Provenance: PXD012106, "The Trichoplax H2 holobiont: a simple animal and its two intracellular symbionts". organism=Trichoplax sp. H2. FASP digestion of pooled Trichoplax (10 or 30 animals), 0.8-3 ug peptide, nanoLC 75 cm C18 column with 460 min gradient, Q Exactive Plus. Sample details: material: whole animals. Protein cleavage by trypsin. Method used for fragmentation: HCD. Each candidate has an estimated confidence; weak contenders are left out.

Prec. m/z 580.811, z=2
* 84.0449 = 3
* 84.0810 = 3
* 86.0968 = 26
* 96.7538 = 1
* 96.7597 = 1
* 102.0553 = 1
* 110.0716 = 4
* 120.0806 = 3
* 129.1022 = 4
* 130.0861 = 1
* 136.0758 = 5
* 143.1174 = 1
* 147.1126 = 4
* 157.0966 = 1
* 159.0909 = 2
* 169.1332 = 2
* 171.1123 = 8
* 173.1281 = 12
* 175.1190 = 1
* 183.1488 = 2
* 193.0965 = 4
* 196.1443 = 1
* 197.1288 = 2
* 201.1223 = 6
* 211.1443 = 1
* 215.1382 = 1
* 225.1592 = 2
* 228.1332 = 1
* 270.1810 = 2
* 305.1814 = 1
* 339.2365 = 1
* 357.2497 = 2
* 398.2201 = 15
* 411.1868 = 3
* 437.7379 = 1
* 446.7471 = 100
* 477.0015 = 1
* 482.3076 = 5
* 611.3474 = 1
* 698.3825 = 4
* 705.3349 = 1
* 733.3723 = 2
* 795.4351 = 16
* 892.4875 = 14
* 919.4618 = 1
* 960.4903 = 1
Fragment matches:
m/z 84.0449: immonium E-H2O
m/z 84.0810: immonium K-NH3
m/z 86.0968: immonium L/I
m/z 102.0553: immonium E
m/z 129.1022: y1-H2O
m/z 130.0861: y1-NH3
m/z 147.1126: y1
m/z 173.1281: a2
m/z 201.1223: b2
m/z 733.3723: y7
m/z 960.4903: y9
Candidate: SILNDASAEIK
Confidence: 75%
Precursor neutral mass: 1159.607 Da
Likely also present: IGVPPSEPLPR/2 at m/z 581.33, with b2 171.1123, y1 175.1190, b3 270.1810, y4 482.3076, y5 611.3474, y6 698.3825, y7 795.4351, y8 892.4875